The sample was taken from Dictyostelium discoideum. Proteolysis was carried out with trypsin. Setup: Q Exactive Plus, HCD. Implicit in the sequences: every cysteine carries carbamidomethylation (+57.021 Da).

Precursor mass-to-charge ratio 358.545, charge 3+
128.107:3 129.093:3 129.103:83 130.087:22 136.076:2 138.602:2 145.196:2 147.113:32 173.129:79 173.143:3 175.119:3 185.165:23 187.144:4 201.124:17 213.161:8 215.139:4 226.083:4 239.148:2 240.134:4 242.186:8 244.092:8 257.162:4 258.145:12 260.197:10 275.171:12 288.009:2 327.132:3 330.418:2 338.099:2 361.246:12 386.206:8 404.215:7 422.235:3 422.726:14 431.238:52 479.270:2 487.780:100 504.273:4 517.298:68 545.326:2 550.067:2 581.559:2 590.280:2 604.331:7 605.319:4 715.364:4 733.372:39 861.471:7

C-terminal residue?
The residue is lysine (K).

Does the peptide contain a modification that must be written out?
Nope.

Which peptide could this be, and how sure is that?
VLKENETLK (prob. 99%)

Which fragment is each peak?
y1-H2O+ at 129.103; y1-NH3+ at 130.087; y1+ at 147.113; a2+ at 185.165; int(TL-CO) at 187.144; b2+ at 213.161; int(TL) at 215.139; int(EN-H2O) at 226.083; int(KE-H2O) at 240.134; y2-H2O+ at 242.186; int(EN) at 244.092; int(KE) at 258.145; y2+ at 260.197; y3+ at 361.246; y7-H2O++ at 422.235; y7-NH3++ at 422.726; y7++ at 431.238; y8-NH3++ at 479.270; y8++ at 487.780; y5+ at 604.331; y6-H2O+ at 715.364; y6+ at 733.372; y7+ at 861.471

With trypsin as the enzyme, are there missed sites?
1 in total, after K3.

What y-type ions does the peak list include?
y1, y2, y3, y5, y6, y7 and y8.

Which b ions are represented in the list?
b2.